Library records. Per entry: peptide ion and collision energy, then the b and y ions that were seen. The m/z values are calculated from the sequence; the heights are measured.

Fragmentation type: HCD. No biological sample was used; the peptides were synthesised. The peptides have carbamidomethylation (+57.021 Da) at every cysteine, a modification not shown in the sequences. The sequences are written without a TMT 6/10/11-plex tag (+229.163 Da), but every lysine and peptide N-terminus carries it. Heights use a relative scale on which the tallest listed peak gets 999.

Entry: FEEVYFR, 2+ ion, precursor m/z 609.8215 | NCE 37
175.1190	769	y1
322.1874	110	y2
377.2386	140	b1
485.2507	90	y3
506.2812	240	b2
584.3191	330	y4
635.3238	959	b3
713.3617	240	y5
734.3922	999	b4
842.4043	240	y6
897.4556	589	b5

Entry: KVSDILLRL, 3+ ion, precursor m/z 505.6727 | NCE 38
132.1019	50	y1
288.2030	50	y2
294.2177	140	b1++
343.7519	80	b2++
387.2679	50	b3++
401.2871	40	y3
444.7814	999	b4++
501.3234	569	b5++
514.3712	160	y4
557.8654	519	b6++
614.4075	140	b7++
627.4552	200	y5
692.4580	50	b8++
742.4822	30	y6
829.5142	50	y7
888.5555	10	b4
928.5826	40	y8
1001.6395	10	b5

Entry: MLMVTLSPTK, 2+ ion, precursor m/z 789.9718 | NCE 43
361.2107	789	b1
376.2757	430	y1
474.2948	999	b2
574.3762	749	y3
605.3353	909	b3
661.4082	380	y4
704.4037	410	b4
805.4514	470	b5
875.5400	210	y6
918.5354	120	b6

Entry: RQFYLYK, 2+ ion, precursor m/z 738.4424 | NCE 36
376.2757	999	y1
386.2713	839	b1
412.7345	40	b4++
514.3299	120	b2
539.3391	629	y2
652.4232	330	y3
661.3983	290	b3
815.4865	350	y4
824.4617	140	b4
937.5457	190	b5
962.5549	400	y5
1090.6134	819	y6
1100.6090	360	b6